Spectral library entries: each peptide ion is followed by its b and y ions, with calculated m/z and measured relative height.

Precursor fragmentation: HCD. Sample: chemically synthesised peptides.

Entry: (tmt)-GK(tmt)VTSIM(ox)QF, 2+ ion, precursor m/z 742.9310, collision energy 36
166.0863/6.0% (y1)
287.1917/2.0% (b1)
294.1448/8.0% (y2)
422.7865/22.0% (b4(2+))
441.1802/6.0% (y3)
466.3025/90.0% (b5(2+))
522.8445/100.0% (b6(2+))
596.3622/46.0% (b7(2+))
644.4496/14.0% (b2)
660.3915/21.0% (b8(2+))
844.5657/18.0% (b4)
931.5977/47.0% (b5)
1044.6818/35.0% (b6)
1191.7172/11.0% (b7)

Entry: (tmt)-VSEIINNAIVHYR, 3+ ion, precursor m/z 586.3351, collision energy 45
175.1190/22.0% (y1)
238.1242/7.0% (y3(2+))
287.6584/1.0% (y4(2+))
329.2386/16.0% (b1)
338.1823/13.0% (y2)
416.2707/17.0% (b2)
475.2412/14.0% (y3)
545.3132/100.0% (b3)
574.3096/19.0% (y4)
658.3973/49.0% (b4)
687.3937/12.0% (y5)
758.4308/5.0% (y6)
771.4814/12.0% (b5)
872.4737/5.0% (y7)
885.5243/6.0% (b6)
986.5167/4.0% (y8)
999.5672/2.0% (b7)

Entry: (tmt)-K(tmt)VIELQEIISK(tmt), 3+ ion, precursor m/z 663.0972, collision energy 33
288.6996/2.0% (y3(2+))
294.2177/4.0% (b1(2+))
343.7519/10.0% (b2(2+))
376.2757/20.0% (y1)
400.2939/19.0% (b3(2+))
463.3078/72.0% (y2)
464.8152/53.0% (b4(2+))
473.7922/1.0% (y6(2+))
521.3572/37.0% (b5(2+))
576.3918/60.0% (y3)
585.3865/61.0% (b6(2+))
587.4281/2.0% (b1)
649.9078/100.0% (b7(2+))
686.4965/1.0% (b2)
689.4759/20.0% (y4)
706.4499/43.0% (b8(2+))
762.9919/10.0% (b9(2+))
799.5806/1.0% (b3)
806.5079/3.0% (b10(2+))
818.5185/12.0% (y5)
928.6232/3.0% (b4)
946.5771/5.0% (y6)
1041.7073/3.0% (b5)
1059.6611/3.0% (y7)
1169.7659/1.0% (b6)
1188.7037/1.0% (y8)
1298.8083/1.0% (b7)

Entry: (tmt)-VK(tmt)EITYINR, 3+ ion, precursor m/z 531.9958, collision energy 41
175.1190/85.0% (y1)
289.1619/12.0% (y2)
329.2386/23.0% (b1)
343.7519/14.0% (b2(2+))
402.2459/10.0% (y3)
408.2732/78.0% (b3(2+))
464.8152/51.0% (b4(2+))
515.3391/100.0% (b5(2+))
565.3093/15.0% (y4)
596.8707/42.0% (b6(2+))
633.3744/22.0% (y8(2+))
653.4128/8.0% (b7(2+))
666.3569/30.0% (y5)
686.4965/1.0% (b2)
710.4342/23.0% (b8(2+))
779.4410/24.0% (y6)
815.5391/5.0% (b3)
908.4836/15.0% (y7)
928.6232/3.0% (b4)
1029.6709/6.0% (b5)
1265.7415/10.0% (y8)

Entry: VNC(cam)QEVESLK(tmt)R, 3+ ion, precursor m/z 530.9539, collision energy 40
175.1190/100.0% (y1)
214.1186/21.0% (b2)
266.6920/3.0% (y2(2+))
366.7501/40.0% (y4(2+))
374.1493/6.0% (b3)
431.2714/33.0% (y5(2+))
480.8056/67.0% (y6(2+))
545.3269/85.0% (y7(2+))
609.3562/55.0% (y8(2+))
689.3715/76.0% (y9(2+))
732.4929/7.0% (y4)
746.3930/41.0% (y10(2+))
861.5355/11.0% (y5)
960.6039/12.0% (y6)
1089.6465/9.0% (y7)
1217.7051/4.0% (y8)